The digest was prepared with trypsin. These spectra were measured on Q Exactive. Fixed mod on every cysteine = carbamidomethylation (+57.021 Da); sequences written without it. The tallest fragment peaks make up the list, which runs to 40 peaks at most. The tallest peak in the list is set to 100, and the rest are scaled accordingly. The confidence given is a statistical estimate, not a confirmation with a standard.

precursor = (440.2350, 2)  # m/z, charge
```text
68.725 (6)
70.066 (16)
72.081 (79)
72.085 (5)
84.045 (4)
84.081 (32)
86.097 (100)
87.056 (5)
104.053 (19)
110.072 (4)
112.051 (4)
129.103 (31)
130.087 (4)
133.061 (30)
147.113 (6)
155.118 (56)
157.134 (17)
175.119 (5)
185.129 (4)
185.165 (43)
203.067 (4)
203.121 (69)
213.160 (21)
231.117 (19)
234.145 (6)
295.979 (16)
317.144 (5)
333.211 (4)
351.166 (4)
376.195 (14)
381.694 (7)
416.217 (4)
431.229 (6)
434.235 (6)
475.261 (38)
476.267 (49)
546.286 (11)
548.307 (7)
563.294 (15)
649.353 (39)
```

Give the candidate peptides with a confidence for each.
VMTGSAVSK - 0.99

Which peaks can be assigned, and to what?
immonium V 72.081, immonium K-NH3 84.081, immonium M 104.053, y1-H2O 129.103, y1-NH3 130.087, y1 147.113, a2 203.121, b2 231.117, y2 234.145, internal TGSA 317.144, y3 333.211, y8-H2O++ 381.694, precursor-H2O++ 431.229, y6 548.307, y7 649.353

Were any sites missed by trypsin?
No site was missed.

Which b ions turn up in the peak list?
b2.